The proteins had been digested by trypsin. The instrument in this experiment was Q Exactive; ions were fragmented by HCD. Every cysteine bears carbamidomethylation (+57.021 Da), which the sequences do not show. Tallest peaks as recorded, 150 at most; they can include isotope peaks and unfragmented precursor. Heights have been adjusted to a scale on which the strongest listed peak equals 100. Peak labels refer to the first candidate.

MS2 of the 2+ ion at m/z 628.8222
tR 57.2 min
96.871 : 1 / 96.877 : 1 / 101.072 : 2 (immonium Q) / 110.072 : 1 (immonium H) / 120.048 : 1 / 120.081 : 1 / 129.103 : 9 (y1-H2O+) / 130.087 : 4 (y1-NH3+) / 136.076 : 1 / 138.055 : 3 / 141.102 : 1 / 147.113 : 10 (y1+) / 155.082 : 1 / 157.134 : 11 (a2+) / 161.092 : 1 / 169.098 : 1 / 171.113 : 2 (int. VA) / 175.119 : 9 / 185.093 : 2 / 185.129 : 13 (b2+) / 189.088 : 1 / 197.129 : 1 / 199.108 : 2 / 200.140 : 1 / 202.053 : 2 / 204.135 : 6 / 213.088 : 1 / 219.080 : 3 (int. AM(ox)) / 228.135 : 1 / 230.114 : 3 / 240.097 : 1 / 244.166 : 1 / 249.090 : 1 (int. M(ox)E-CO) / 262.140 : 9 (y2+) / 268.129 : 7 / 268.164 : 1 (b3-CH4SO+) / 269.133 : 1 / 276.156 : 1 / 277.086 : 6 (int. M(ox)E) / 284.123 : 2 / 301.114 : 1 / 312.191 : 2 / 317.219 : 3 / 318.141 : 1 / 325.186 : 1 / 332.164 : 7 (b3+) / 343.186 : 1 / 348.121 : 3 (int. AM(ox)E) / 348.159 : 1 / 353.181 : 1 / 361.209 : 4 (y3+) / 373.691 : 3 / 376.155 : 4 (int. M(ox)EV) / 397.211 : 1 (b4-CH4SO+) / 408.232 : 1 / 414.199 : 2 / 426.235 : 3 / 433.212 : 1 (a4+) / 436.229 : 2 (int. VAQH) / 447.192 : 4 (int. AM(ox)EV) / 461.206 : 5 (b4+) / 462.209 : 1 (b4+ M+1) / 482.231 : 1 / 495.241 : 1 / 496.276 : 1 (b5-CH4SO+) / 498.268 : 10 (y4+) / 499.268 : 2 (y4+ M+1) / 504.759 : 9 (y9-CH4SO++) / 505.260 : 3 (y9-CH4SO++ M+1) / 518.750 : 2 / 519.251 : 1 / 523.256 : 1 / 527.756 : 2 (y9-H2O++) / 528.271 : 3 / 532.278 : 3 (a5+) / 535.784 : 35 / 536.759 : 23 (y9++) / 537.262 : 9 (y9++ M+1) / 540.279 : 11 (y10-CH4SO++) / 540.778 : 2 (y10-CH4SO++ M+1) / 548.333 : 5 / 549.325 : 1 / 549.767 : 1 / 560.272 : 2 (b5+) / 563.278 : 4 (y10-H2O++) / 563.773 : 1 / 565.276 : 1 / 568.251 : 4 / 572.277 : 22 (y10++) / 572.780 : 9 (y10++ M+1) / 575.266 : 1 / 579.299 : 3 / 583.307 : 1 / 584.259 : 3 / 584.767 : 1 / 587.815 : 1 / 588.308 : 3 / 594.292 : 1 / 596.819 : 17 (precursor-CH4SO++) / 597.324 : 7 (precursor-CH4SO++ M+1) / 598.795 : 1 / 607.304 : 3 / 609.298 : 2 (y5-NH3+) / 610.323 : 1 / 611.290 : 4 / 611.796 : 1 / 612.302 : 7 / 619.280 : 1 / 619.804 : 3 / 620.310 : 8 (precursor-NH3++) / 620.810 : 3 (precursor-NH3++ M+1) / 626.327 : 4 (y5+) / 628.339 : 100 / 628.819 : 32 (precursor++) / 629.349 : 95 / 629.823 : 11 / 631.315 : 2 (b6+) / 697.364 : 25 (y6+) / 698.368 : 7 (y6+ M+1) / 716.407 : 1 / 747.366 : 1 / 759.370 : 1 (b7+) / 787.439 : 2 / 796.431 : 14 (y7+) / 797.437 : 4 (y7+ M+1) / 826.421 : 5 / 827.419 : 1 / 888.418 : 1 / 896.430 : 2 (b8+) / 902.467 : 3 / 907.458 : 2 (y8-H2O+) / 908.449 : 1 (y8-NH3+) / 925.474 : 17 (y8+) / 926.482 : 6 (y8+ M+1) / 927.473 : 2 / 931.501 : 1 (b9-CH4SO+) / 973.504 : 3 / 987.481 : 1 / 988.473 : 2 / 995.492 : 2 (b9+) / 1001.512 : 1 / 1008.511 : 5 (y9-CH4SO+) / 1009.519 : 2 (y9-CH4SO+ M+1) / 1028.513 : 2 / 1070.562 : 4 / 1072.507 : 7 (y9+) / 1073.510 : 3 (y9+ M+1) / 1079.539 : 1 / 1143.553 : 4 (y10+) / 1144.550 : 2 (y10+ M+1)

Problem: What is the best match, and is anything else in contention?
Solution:
1) IAM(ox)EVAQHVDK	99%

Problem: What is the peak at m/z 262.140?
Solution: You are looking at y2+ at m/z 262.140, which corresponds to the last 2 residues (DK), charge 1+.